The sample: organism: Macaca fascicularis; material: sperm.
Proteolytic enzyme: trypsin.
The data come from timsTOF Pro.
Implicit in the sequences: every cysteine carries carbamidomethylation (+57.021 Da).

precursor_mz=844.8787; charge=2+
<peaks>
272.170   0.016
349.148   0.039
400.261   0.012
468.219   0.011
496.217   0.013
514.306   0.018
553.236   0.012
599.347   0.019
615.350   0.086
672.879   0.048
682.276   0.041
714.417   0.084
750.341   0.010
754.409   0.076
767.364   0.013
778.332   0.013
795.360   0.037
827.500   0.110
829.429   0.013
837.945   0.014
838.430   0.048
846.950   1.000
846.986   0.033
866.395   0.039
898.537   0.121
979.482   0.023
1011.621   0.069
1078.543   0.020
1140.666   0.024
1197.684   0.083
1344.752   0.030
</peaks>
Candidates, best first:
* FFVMGITSYGHGCGR - possible, 60%
Peaks accounted for: no assignments